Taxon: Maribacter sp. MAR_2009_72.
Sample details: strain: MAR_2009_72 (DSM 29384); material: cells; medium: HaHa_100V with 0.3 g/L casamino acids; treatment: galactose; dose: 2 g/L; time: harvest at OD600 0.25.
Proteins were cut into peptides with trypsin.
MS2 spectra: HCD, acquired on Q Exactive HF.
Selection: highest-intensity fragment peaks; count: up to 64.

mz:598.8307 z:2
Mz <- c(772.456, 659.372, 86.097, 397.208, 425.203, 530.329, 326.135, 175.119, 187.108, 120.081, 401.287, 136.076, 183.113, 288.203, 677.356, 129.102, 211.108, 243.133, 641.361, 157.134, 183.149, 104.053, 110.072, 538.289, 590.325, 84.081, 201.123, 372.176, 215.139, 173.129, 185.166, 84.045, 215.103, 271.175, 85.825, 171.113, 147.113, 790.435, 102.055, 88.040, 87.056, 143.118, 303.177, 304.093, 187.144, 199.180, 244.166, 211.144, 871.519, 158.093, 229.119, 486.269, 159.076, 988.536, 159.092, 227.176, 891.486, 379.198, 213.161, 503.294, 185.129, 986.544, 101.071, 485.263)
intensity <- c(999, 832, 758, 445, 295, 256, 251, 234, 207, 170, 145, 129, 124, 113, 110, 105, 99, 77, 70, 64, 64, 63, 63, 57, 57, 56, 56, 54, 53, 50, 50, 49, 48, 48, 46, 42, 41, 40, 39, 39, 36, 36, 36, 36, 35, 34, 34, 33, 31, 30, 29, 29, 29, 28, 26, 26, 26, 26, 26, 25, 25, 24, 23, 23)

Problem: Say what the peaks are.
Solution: y(1) at 175.119 | y(2) at 288.203 | y(3) at 401.287 | y(4) at 530.329 | y(5) at 659.372 | y(6) at 772.456 | y(7) at 871.519 | y(8) at 986.544 | b(2) at 211.108 | b(3) at 326.135 | b(4) at 425.203 | b(5) at 538.289 | y(1)-NH3 at 158.093 | y(2)-NH3 at 271.175 | y(5)-H2O at 641.361 | y(8)-NH3++ at 485.263 | a(1) at 84.045 | a(2) at 183.113 | a(4) at 397.208 | int VI-CO at 185.166 | int VD-CO at 187.108 | int IL-CO at 199.180 | int VI at 213.161 | int VD at 215.103 | int IE-CO at 215.139 | int IL at 227.176 | int IE at 243.133 | int IEE at 372.176 | Imm-L/I at 86.097 | Imm-D at 88.040 | Imm-Q at 101.071 | Imm-E at 102.055

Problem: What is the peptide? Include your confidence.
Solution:
* (pyro)-QVDVIEEILR: 99%
Probably mixed in: TGLSFTLSPTLSSSLGAR (3+, m/z 598.99): b(2) at 159.076 | y(3) at 303.177 | y(5) at 503.294 | y(6) at 590.325 | y(7) at 677.356 | y(9) at 891.486 | y(10) at 988.536